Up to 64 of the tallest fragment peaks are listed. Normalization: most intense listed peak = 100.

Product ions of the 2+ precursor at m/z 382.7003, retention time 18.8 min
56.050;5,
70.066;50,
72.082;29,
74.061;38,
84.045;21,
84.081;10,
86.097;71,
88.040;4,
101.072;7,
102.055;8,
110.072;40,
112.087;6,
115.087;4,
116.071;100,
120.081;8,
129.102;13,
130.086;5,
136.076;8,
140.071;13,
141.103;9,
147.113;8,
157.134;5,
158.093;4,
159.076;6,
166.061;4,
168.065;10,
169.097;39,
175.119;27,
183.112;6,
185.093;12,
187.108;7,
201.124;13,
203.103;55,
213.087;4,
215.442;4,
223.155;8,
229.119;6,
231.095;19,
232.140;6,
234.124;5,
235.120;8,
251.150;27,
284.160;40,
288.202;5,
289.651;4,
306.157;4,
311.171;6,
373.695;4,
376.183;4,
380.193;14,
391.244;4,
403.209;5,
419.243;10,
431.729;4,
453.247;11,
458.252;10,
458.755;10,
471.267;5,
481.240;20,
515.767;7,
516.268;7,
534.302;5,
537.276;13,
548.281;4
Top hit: TELHPAP
Conf.: fairly high, 95%
Other contenders: n/a
Mods: none
Molecular formula: C34H53N9O11
Monoisotopic mass: 763.3865 Da
Backbone bonds with an ion: 4 of 6
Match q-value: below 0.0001
Protein match: Uncharacterized protein (FRAAL3801, Q0RJ68)
Measured neutral mass: 763.386 Da
Peak identities: 116.071 y1 +P; 187.108 y2 +A; 284.160 y3 +P; 534.302 y5 +LH; 231.095 b2 +TE; 481.240 b4 +LH; 289.651 b5^2 +P; 169.097 y2-H2O; 403.209 y4-H2O; 213.087 b2-H2O; 74.061 a1; 203.103 a2; 453.247 a4; 373.695 p-H2O^2; 223.155 int. LH-CO; 235.120 int. HP; 251.150 int. LH; 306.157 int. HPA; 380.193 int. ELH; 70.066 immonium P; 84.045 immonium E-H2O; 86.097 immonium L/I; 102.055 immonium E; 110.072 immonium H

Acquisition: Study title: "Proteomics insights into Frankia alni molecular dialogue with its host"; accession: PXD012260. Sampled organism(s): Frankia alni ACN14a. Recorded for this sample: strain: ACN14a. Digestion was done with trypsin. Which instrument? Q Exactive.